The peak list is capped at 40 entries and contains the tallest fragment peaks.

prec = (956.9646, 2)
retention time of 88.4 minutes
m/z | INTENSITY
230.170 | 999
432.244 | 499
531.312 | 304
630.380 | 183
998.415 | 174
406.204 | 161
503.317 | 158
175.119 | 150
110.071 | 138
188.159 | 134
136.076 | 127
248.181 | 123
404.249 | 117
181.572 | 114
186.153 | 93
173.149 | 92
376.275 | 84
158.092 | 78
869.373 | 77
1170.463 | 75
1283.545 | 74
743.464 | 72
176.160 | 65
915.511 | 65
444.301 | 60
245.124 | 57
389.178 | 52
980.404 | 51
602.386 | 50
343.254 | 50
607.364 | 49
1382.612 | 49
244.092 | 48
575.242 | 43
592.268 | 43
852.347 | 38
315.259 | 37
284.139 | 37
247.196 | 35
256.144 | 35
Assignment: (+229.16)-W(+15.99)VVIGDENYGEGSSR
Reliability: 0.90
Also possible: nothing close
Modified residues: a TMT 6/10/11-plex tag on the N-terminus and oxidation on W1; Molecular formula: C80[13C]4H126N21[15N]O29; Calculated mass: 1911.9166 Da; Mass error: -1.0 ppm; Matched intensity: 77%; Protein match: Aconitate hydratase, mitochondrial (Aco2, Q99KI0); Protein positions: 657-671; Species: Mus musculus; Neutral mass: 1911.915 Da; Order not shown by the fragments: G5-D6, N8-Y9, G10-E11, G12-S14
Ion assignments:
175.119	y1
406.204	y4
592.268	y6
869.373	y8
998.415	y9
1170.463	y11
1283.545	y12
1382.612	y13
432.244	b1
531.312	b2
630.380	b3
743.464	b4
915.511	b6
158.092	y1-17
245.124	y2-17
389.178	y4-17
575.242	y6-17
852.347	y8-17
980.404	y9-18
404.249	a1
503.317	a2
602.386	a3
244.092	internal-EN
136.076	imm(Y)
230.170	tag ion

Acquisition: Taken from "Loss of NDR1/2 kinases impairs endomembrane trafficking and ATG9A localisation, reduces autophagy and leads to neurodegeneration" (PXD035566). The sample was taken from Mus musculus. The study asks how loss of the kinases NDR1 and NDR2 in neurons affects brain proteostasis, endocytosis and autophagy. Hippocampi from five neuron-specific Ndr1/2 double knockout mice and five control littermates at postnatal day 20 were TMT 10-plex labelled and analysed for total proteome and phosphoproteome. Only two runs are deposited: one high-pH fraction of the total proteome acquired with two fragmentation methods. Proteolysis was carried out with trypsin. Mass spectrometer: Orbitrap Eclipse. Fragmentation method: HCD.